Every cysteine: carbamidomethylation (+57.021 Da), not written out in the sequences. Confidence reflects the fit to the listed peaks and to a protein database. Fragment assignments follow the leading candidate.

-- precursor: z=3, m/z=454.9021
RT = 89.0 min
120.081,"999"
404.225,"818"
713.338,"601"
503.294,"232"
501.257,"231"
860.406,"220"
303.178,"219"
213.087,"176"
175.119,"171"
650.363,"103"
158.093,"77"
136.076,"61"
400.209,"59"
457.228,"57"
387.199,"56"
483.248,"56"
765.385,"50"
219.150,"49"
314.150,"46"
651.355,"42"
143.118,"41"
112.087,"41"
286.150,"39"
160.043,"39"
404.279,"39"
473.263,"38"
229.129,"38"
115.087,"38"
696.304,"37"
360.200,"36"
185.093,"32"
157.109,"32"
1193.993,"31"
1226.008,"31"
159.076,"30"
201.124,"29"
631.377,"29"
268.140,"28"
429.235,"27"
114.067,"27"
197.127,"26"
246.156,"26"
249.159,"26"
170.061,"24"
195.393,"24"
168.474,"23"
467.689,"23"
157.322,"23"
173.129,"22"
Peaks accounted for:
imm. R-17 112.087
imm. F 120.081
y1-18 157.109
y1-17 158.093
internal GT 159.076
internal VT-28 173.129
y1 175.119
internal PD-28 185.093
internal VT 201.124
internal PD 213.087
y2-17 229.129
y2 246.156
y3-17 286.150
y3 303.178
y4-17 387.199
b3 400.209
y4 404.225
a4 473.263
b4-18 483.248
b4 501.257
y5 503.294
y6 650.363
b6-17 696.304
b6 713.338
y7 765.385
b7 860.406
Putative peptide: RWGTPDFVTGAR
Match confidence: 99%
Other possibilities: nothing close
Error: +0.3 ppm | Explained intensity: 85% | Bond coverage: 9 of 11 | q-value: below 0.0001 | Protein: Uncharacterized protein (LtaPh_3634500, A0A640KUI5) | Location: 178-189 | Taxon: Leishmania tarentolae | Residues the ladder does not order: R1-G3

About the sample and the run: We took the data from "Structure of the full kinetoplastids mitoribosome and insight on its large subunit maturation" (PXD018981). The study covers Leishmania tarentolae and Trypanosoma cruzi cruzi. Cleaved with trypsin. The instrument was Q Exactive.